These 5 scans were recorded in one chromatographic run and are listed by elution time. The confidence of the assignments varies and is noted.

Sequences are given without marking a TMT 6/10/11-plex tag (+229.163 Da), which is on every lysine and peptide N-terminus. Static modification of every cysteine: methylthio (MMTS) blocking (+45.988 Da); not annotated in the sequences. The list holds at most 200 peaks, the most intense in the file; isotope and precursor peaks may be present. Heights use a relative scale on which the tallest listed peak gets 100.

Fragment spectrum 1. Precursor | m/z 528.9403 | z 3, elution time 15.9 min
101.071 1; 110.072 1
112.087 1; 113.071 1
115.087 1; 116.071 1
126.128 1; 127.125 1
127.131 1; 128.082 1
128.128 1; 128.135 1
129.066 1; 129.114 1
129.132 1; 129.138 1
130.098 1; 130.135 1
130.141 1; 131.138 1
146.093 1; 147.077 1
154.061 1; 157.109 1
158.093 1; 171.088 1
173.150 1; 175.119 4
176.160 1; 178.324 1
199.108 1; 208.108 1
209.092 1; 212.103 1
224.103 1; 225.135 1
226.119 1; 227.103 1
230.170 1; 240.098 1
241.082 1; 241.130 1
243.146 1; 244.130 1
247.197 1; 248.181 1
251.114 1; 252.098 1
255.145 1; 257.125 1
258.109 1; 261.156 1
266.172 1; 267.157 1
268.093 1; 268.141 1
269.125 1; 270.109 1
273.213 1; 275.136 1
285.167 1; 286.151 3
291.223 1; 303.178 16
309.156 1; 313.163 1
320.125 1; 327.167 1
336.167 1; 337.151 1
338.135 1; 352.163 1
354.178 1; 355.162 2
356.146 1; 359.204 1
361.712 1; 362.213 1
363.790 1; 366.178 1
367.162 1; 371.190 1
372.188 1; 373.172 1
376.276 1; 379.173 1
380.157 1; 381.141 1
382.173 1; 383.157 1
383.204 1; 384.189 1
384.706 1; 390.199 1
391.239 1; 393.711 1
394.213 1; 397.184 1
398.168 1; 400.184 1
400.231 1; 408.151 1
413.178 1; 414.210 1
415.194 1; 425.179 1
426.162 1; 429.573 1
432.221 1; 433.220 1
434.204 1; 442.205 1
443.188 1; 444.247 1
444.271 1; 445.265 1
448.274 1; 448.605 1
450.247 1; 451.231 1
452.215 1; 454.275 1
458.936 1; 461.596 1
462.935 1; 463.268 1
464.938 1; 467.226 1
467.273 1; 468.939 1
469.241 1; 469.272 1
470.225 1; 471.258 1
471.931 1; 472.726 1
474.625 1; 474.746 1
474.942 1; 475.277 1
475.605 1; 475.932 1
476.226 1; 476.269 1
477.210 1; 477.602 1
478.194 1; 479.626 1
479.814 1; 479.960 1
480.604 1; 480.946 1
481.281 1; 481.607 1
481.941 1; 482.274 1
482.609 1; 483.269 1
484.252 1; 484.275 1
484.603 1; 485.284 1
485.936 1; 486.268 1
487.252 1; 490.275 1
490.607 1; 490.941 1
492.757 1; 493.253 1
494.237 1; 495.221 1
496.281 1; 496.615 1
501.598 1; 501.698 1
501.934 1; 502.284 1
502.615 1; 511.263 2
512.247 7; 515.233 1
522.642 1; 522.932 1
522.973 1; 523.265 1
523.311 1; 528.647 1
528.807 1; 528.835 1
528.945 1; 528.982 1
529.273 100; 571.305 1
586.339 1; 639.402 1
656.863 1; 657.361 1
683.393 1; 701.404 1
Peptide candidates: none found
Measured neutral mass: 1583.799 Da

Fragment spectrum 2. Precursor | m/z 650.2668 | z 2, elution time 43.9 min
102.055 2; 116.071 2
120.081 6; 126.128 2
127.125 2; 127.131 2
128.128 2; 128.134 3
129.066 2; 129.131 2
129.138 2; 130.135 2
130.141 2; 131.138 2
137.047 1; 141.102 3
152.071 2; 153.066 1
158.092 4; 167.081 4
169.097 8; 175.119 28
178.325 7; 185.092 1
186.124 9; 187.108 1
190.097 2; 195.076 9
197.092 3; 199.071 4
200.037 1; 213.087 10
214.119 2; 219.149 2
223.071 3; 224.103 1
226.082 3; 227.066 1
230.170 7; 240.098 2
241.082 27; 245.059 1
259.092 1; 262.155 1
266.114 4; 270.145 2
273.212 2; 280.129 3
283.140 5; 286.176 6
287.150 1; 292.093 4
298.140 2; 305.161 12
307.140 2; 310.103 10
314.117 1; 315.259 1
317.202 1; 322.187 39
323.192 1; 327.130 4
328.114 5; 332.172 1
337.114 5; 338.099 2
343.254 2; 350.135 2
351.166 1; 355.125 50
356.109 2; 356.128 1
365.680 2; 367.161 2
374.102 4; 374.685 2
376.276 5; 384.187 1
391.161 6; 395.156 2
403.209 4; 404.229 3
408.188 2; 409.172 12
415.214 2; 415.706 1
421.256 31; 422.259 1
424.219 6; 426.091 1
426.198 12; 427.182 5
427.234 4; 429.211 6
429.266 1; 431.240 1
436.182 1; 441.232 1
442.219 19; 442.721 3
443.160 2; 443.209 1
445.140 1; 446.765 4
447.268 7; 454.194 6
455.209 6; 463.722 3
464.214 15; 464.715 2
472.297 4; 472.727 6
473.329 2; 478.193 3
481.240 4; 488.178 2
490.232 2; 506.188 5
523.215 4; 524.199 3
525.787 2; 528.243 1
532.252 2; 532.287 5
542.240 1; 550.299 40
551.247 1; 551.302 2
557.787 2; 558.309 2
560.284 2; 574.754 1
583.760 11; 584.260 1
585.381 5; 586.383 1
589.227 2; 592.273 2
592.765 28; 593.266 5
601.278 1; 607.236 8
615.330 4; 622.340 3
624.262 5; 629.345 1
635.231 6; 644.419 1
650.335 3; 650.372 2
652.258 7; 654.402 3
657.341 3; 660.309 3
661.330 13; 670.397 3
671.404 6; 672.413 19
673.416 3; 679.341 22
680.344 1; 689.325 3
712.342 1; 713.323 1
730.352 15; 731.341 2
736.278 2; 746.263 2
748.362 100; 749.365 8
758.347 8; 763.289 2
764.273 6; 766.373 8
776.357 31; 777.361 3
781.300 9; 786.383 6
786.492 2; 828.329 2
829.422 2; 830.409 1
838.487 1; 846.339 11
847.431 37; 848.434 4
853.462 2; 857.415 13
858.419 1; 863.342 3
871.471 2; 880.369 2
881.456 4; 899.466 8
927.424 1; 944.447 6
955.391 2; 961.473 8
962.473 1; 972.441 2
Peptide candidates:
  S(ph)GS(ph)EEVFR | 85%
Modified residues: phosphorylation on S1 and phosphorylation on S3
Matched intensity: 36%
Organism: Mus musculus
Measured neutral mass: 1298.519 Da
Residues whose order the peaks leave open: S1-G2
Fragment ions:
- y1 +R, 175.119
- y2 +F, 322.187
- y3 +V, 421.256
- y4 +E, 550.299
- y5 +E, 679.341
- y6 +S(ph), 846.339
- b2 +S(ph)G, 454.194
- y1-NH3, 158.092
- y2-NH3, 305.161
- y3-NH3, 404.229
- y4-H2O, 532.287
- y5-H2O, 661.330
- y6-H3PO4, 748.362
- y6-H2O, 828.329
- y6-H3PO4^2, 374.685
- b2-H2O, 436.182
- b3-H3PO4, 523.215
- b4-H3PO4, 652.258
- b5-H3PO4, 781.300
- b6-H3PO4, 880.369
- a2, 426.198
- precursor-H3PO4^2, 601.278
- int(S(ph)EE), 426.091
- E immonium, 102.055
- F immonium, 120.081
- intact tag, 230.170
- tag reporter, 126.128
- tag reporter, 127.125
- tag reporter, 127.131
- tag reporter, 128.128
- tag reporter, 128.134
- tag reporter, 129.131
- tag reporter, 129.138
- tag reporter, 130.135
- tag reporter, 130.141
- tag reporter, 131.138
- y2 iso1, 323.192
- y3 iso1, 422.259
- y4 iso1, 551.302
- y5 iso1, 680.344
- y6-H3PO4 iso1, 749.365

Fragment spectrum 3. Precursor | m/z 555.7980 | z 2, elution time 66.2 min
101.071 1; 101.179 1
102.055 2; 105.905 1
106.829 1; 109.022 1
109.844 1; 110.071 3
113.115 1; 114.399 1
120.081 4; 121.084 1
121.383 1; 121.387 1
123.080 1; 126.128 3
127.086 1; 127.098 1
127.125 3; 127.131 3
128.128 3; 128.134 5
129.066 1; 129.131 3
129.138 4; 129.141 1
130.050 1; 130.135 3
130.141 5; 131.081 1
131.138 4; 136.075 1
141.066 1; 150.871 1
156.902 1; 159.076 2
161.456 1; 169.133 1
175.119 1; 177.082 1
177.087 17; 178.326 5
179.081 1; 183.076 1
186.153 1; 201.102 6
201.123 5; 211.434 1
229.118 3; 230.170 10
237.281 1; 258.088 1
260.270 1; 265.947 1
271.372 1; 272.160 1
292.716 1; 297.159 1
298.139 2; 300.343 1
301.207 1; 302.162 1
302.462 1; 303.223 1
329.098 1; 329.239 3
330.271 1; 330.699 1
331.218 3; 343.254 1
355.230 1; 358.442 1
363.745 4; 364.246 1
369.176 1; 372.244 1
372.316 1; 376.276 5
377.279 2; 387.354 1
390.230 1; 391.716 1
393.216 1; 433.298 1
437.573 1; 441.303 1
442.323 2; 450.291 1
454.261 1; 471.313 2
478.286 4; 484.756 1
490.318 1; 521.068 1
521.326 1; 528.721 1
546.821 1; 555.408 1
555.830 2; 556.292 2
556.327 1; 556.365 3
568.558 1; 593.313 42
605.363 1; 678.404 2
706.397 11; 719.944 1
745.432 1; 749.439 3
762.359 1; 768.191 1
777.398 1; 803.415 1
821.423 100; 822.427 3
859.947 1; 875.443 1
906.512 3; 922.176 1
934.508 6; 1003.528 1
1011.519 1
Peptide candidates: unidentified
Measured neutral mass: 1109.581 Da

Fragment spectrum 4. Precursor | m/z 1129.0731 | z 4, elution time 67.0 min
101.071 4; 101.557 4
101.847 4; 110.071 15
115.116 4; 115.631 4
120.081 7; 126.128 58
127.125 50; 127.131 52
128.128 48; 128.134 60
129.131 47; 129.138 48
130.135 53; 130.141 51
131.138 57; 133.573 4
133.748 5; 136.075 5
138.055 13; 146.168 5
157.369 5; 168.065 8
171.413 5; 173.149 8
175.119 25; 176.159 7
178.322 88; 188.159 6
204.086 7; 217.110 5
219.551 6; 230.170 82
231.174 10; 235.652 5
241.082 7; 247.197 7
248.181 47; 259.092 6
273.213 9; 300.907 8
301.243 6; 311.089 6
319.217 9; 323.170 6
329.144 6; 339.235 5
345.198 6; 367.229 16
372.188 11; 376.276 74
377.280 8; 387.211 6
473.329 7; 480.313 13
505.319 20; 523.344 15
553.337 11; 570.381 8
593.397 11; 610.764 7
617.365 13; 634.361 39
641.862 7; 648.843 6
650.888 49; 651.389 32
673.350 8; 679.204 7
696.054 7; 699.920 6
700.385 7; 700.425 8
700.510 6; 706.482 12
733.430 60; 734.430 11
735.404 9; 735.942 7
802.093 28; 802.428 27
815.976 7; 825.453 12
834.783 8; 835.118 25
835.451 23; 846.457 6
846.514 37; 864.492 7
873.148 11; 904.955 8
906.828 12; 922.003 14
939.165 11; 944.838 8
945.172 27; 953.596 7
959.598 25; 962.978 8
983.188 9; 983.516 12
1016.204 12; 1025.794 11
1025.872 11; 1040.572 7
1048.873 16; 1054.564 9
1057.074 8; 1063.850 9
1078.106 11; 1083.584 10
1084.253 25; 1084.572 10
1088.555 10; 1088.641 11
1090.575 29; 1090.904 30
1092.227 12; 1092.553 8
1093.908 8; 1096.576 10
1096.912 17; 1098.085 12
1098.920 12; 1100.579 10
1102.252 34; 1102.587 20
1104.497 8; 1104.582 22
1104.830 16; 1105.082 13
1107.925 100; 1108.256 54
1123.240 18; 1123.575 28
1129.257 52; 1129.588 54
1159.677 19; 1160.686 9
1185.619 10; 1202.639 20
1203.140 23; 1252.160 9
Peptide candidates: no confident match
Measured neutral mass: 4512.263 Da

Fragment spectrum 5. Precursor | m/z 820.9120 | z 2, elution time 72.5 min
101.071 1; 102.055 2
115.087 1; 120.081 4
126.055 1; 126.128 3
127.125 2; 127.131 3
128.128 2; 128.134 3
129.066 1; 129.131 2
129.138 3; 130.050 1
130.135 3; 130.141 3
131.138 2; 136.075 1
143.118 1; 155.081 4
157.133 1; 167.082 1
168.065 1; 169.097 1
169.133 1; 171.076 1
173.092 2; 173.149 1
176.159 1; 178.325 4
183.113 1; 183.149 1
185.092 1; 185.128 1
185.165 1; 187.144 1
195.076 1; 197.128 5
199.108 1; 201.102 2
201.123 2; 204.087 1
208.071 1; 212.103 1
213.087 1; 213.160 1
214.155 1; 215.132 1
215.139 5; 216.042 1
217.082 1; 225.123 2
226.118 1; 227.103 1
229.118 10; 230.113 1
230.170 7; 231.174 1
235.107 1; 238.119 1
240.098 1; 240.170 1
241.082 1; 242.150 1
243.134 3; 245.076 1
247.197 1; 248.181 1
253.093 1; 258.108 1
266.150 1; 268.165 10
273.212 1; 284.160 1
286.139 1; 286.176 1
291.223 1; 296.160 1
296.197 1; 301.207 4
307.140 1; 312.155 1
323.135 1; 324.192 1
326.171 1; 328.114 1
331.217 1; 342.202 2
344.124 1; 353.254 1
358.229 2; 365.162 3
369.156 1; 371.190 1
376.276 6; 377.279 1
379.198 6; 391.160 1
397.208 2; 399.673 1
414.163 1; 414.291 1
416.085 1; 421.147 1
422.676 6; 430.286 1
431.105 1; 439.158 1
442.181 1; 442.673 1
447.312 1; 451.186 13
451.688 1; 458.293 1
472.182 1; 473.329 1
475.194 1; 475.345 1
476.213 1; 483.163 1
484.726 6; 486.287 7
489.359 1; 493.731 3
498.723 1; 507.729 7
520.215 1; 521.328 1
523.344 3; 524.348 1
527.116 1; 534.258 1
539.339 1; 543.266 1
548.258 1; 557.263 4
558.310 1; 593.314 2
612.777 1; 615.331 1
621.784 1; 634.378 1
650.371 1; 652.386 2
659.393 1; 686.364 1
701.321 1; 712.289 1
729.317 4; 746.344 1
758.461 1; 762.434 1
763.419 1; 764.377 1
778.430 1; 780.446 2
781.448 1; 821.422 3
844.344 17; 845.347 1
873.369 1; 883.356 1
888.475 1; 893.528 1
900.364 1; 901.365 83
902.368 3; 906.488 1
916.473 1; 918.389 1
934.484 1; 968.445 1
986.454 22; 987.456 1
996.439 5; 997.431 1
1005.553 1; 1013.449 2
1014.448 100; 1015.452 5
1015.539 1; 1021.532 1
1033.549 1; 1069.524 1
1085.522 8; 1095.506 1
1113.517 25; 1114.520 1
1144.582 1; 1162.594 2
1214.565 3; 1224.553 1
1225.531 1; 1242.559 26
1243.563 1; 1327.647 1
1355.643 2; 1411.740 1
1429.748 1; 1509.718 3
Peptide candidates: none found
Measured neutral mass: 1639.809 Da

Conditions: The origin of the sample is Mus musculus. Sample details: strain: C57BL/6J; material: quadriceps muscle; extract: TiO2 phosphopeptide enrichment (acetyl-lysine flow-through); sex: male; mixed groups: young, aged, aged + Corylin, pooled reference. The protease used was trypsin. Analysis was carried out on Orbitrap Fusion Lumos.